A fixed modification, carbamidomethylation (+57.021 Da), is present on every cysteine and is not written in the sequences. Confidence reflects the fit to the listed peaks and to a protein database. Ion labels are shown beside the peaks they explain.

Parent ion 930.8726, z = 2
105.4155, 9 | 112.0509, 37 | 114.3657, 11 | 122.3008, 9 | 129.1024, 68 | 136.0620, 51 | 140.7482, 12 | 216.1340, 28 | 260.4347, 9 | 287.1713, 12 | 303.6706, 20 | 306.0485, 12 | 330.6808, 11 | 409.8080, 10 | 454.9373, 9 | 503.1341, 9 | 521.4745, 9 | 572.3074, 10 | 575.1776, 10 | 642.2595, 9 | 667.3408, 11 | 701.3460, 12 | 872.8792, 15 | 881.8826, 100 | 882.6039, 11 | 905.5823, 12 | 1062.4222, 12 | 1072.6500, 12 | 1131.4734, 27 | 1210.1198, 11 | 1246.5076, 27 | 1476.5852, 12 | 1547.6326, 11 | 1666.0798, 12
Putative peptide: unidentified
Precursor neutral mass: 1859.731 Da

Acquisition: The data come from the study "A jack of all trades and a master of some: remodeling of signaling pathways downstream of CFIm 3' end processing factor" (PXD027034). Organism: Homo sapiens. Conditions of this sample: material: cultured cells (cell line). The experiment used Q Exactive HF as its mass spectrometer.